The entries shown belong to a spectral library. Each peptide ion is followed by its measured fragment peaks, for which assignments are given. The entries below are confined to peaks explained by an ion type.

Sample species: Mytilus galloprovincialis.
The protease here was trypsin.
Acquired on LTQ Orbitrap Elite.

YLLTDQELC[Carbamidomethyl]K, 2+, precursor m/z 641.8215
101.071 4 immonium Q
129.102 7 y1-H2O
130.086 4 y1-NH3
133.043 4 immonium C(cam)
136.076 100 immonium Y
147.113 5 y1
187.144 3 internal LT-CO
189.087 2 internal TD-CO
197.129 2 internal LT-H2O
199.181 3 internal LL-CO
215.139 5 internal LT
217.082 3 internal TD
227.176 2 internal LL
243.133 2 internal EL
244.092 10 internal DQ
249.160 37 a2
258.108 7 internal QE
274.122 3 internal LC[Carbamidomethyl]
277.154 10 b2
289.133 5 y2-H2O
290.117 2 y2-NH3
307.143 24 y2
345.140 8 internal TDQ
371.193 3 internal QEL
373.136 6 internal DQE
420.227 7 y3
458.224 2 internal LTDQ
474.184 9 internal TDQE
531.259 2 y4-H2O
549.271 3 y4
660.302 3 y5-NH3
677.326 2 y5
792.355 3 y6
893.400 3 y7
Confidence: very strong, 99%